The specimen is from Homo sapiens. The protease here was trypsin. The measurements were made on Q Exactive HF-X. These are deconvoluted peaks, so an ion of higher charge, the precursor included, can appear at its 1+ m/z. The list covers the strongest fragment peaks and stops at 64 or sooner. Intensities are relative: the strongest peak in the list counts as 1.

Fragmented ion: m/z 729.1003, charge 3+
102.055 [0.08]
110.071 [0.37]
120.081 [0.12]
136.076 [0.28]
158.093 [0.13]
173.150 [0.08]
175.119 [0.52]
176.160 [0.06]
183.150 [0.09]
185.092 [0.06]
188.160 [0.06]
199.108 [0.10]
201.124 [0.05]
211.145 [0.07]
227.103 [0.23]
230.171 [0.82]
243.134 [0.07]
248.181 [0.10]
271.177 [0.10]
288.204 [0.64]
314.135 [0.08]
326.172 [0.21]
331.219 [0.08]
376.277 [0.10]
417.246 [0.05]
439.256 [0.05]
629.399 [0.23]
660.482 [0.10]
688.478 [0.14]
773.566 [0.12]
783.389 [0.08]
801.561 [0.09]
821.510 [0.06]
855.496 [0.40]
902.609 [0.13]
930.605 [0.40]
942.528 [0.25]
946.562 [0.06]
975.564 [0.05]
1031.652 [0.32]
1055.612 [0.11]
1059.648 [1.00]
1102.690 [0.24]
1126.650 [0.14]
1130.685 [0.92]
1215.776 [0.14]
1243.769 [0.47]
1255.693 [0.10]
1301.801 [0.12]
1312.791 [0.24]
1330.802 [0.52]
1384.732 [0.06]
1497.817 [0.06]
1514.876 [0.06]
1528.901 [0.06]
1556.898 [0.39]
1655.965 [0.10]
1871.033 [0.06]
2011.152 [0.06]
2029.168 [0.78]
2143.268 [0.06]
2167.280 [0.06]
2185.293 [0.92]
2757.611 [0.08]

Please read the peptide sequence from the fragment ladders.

The precursor is at m/z 729.1003, its charge is 3+, and its neutral mass is 2184.279 Da.

y ions read from the C-terminal end; the starting point is water plus a proton (19.018):
y1 175.119: +156.101 = R
y2 288.204: +113.085 = L/I
y3 417.246: +129.042 = E
y5 629.399: +212.153 = maybe L/I + V; order not shown
y7 855.496: +226.097 = maybe E + P; order not shown
y8 942.528: +87.032 = S
y9 1055.612: +113.084 = L/I
y10 1126.650: +71.038 = A
y11 1255.693: +129.043 = E
y12 1384.732: +129.039 = E
y13 1497.817: +113.085 = L/I
From the last y ion to the whole peptide (MH+): 687.47 = maybe K(+229.16) + T, after taking off the terminal +229.16; order not shown

The b-ion series, read from the N-terminus, with a start of 1.007 (one proton):
b1 331.219: +330.212 = T with the terminal +229.16
b2 688.478: +357.259 = K(+229.16)
b3 801.561: +113.083 = L/I
b4 930.605: +129.044 = E
b5 1059.648: +129.043 = E
b6 1130.685: +71.037 = A
b7 1243.769: +113.084 = L/I
b8 1330.802: +87.033 = S
b10 1556.898: +226.096 = maybe E + P; order not shown
b11 1655.965: +99.067 = V

Given the precursor mass, the b ion at 1655.965 and the y ion at 417.246 break bonds that are 113.08 apart: L/I

What the steps support is [TMT6plex]-TK[TMT6plex]LEEALS[226.096]VLELR; they leave the rest open. Any L could be I.

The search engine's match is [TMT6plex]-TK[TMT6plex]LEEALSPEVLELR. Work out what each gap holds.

PE accounts for the 226.096 gap (calc. 226.095).
The peptide's calculated mass is 2184.277 Da.

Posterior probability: 0.99
Fragment annotation:
ion	m/z
y1 +R	175.119
y2 +L	288.204
y3 +E	417.246
y5 +VL	629.399
y7 +PE	855.496
y8 +S	942.528
y9 +L	1055.612
y10 +A	1126.650
y11 +E	1255.693
y12 +E	1384.732
y13 +L	1497.817
b1 +[TMT6plex]-T	331.219
b2 +K[TMT6plex]	688.478
b3 +L	801.561
b4 +E	930.605
b5 +E	1059.648
b6 +A	1130.685
b7 +L	1243.769
b8 +S	1330.802
b10 +PE	1556.898
b11 +V	1655.965
y1-NH3	158.093
y2-NH3	271.177
b8-H2O	1312.791
a2	660.482
a3	773.566
a4	902.609
a5	1031.652
a6	1102.690
a7	1215.776
a10	1528.901
parent	2185.293
int SP	185.092
int PE-CO	199.108
int LS	201.124
int PE	227.103
int LE	243.134
int SPE	314.135
int PEV	326.172
int PEVL	439.256
immonium E	102.055
tag ion	230.171